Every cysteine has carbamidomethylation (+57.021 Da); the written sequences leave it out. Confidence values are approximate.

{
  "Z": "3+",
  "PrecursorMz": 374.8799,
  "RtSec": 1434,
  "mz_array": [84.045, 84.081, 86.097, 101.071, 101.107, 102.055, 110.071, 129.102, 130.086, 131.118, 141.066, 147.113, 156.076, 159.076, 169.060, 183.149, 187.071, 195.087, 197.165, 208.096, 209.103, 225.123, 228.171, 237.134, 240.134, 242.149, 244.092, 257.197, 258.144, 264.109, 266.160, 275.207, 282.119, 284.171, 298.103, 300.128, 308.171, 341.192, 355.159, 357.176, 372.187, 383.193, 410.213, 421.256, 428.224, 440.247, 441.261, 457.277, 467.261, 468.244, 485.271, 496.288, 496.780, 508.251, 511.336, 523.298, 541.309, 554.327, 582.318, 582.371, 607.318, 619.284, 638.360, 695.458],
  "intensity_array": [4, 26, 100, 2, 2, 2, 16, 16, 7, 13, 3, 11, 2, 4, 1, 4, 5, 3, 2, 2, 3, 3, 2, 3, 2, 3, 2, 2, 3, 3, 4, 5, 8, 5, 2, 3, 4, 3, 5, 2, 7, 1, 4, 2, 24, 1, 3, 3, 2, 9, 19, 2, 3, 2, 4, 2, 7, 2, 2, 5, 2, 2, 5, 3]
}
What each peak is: y1+ +K (147.11), y2+ +H (284.17), y3+ +G (341.19), y4+ +S (428.22), y5+ +I (541.31), y6+ +P (638.36), b2+ +KE (258.14), b3+ +N (372.19), b4+ +L (485.27), b5+ +P (582.32), y1-H2O+ (129.10), y1-NH3+ (130.09), y2-H2O+ (266.16), y4-H2O+ (410.21), y5-H2O+ (523.30), b2-H2O+ (240.13), b3-NH3+ (355.16), b4-H2O+ (467.26), b4-NH3+ (468.24), a1+ (101.11), a4+ (457.28), a5+ (554.33), internal-GH (195.09), internal-EN (244.09), internal-SGH-H2O (264.11), internal-SGH (282.12), internal-ENL (357.18), imm(E-H2O) (84.05), imm(K-NH3) (84.08), imm(L/I) (86.10), imm(E) (102.06), imm(H) (110.07)
Putative peptide: KENLPISGHK
Estimated confidence: very strong
Next best: none found
Modifications: none
Calculated mass: 1121.6193 Da
Precursor error: -1.3 ppm
Share of listed intensity explained: 76%
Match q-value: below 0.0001
Protein's organism: Homo sapiens
Neutral mass: 1121.618 Da
Order not fixed by the main ion series: K1-E2

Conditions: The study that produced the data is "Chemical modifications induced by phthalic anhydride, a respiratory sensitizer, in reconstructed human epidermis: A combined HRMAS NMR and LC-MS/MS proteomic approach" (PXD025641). Taxon: Homo sapiens. Proteins were cut into peptides with trypsin. Note that the instrument was Q Exactive HF.